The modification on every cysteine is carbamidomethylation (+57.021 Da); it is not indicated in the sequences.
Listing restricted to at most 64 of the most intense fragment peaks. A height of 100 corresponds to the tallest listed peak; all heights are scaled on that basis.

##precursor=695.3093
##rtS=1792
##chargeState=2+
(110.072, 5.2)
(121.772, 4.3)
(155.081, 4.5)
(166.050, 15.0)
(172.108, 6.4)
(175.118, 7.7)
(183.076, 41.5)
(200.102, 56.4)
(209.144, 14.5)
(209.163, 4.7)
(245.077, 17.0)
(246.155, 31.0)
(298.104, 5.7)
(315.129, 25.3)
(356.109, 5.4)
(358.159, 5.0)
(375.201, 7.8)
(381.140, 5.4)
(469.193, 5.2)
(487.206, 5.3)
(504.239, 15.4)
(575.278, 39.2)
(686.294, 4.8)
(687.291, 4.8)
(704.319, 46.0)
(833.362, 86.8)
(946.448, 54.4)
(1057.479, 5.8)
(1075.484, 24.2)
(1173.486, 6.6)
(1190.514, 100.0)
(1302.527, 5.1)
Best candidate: AQDELEEAEEAR (99%)
PTMs: none
Elemental formula: C55H88N16O26
Error: -1.1 ppm
Bond coverage: 10 of 11
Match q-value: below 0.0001
Order not fixed by the main ion series: A1-Q2
Assignments:
172.11: a2
175.12: y1
183.08: b2-NH3
200.10: b2
245.08: int DE
246.16: y2
298.10: b3-NH3
315.13: b3
358.16: int DEL
375.20: y3
487.21: int DELE
504.24: y4
575.28: y5
686.29: b6
687.29: y6-NH3
704.32: y6
833.36: y7
946.45: y8
1057.48: y9-H2O
1075.48: y9
1173.49: y10-NH3
1190.51: y10

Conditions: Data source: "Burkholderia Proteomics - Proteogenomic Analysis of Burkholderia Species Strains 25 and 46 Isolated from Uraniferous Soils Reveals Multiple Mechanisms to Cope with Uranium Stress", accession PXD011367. The sample originates from Burkholderia sp. H5.7(2011). Recorded for this sample: strain: SRS-46; genome: SAMN08567954; material: cells; treatment: uranyl nitrate; dose: 1000 µM uranium; time: 1 day; medium: 4 M medium with 0.04% yeast extract. Protein digestion was performed with trypsin. Spectra were acquired on Q Exactive.